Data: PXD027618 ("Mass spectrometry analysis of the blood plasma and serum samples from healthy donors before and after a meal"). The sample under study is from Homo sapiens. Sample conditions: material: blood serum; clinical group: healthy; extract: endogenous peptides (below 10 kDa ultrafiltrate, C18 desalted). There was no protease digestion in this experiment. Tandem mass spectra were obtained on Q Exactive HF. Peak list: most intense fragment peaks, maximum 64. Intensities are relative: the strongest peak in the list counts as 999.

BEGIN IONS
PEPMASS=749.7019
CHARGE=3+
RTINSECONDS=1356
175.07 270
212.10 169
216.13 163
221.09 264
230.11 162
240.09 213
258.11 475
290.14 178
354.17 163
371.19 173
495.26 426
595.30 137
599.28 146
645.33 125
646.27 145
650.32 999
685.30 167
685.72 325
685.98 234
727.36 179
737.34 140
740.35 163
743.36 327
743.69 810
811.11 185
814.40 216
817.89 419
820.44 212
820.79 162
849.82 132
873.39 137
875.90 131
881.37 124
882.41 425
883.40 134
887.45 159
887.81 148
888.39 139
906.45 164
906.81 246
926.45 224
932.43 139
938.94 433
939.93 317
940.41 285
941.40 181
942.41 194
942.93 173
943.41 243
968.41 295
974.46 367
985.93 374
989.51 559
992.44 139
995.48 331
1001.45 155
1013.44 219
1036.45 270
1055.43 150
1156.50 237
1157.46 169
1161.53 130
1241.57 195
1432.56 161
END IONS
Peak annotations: 230.11 = a2 | 240.09 = b2-18 | 258.11 = b2 | 354.17 = b3-17 | 371.19 = b3 | 495.26 = y9(2+) | 645.33 = y12(2+) | 650.32 = y6 | 743.69 = precursor-18(3+) | 817.89 = y15(2+) | 873.39 = y16-18(2+) | 882.41 = y16(2+) | 938.94 = y17(2+) | 940.41 = b8-18 | 941.40 = b8-17 | 989.51 = y9
What it could be:
#1 QEILESEEKGDPNKPSGFRS: 0.90
Modifications: none | Elemental formula: C95H151N27O36 | Precursor mass error: +1.1 ppm | Cleavages seen: 7 of 19 | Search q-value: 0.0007 | Protein match: PDZ and LIM domain protein 1 (PDLIM1, O00151) | Residues whose order the peaks leave open: Q1-E2, S6-E8, K9-D11, P12-K14, P15-S20